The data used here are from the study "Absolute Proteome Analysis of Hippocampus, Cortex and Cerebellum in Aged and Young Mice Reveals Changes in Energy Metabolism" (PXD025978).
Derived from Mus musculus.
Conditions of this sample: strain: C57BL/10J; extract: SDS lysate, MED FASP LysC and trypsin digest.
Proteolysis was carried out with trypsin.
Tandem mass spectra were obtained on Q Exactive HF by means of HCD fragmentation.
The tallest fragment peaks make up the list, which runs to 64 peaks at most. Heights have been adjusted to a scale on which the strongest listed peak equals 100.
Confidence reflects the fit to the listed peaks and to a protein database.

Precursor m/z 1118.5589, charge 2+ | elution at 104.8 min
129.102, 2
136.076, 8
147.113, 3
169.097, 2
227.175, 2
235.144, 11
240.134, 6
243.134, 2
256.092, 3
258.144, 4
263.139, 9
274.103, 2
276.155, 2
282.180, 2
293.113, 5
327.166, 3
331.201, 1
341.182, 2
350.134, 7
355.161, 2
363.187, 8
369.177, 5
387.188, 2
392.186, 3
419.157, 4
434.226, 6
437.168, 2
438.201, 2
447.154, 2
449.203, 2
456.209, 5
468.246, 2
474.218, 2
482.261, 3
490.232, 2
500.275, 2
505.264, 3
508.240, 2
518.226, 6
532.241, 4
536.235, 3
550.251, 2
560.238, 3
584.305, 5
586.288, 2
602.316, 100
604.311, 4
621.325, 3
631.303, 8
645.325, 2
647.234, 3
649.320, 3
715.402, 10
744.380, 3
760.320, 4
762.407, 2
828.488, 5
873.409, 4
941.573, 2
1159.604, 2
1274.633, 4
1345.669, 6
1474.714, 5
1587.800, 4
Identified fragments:
y1-H2O 129.102
Imm-Y 136.076
y1 147.113
internal PA 169.097
internal IL 227.175
a2 235.144
internal PAA 240.134
internal LE 243.134
internal EGS-H2O 256.092
y2-H2O 258.144
b2 263.139
internal EGS 274.103
y2 276.155
internal IPA 282.180
internal YE 293.113
internal PAAS 327.166
internal YEG 350.134
y3 363.187
internal EGSI 387.188
b3 392.186
y4 434.226
internal YEGS 437.168
internal DCDI 447.154
b4 449.203
internal PAASE 456.209
y5 505.264
a5 508.240
b5-H2O 518.226
b5 536.235
y6-H2O 584.305
y6 602.316
a6 621.325
b6-H2O 631.303
b6 649.320
y7 715.402
b7 762.407
y8 828.488
y9 941.573
y11 1159.604
y12 1274.633
y13 1345.669
y14 1474.714
y15 1587.800
Peptide matches:
- VYEGSILEADCDILIPAASEK (confident)
Mods: none
Chemical formula: C98H158N22O35S
Calculated mass: 2235.0981 Da
Precursor mass error: +2.3 ppm
Matched intensity: 82%
Bonds covered: 18 of 20
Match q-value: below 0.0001
From protein: Glutamate dehydrogenase 1, mitochondrial (Glud1, P26443)
Protein positions: 366-386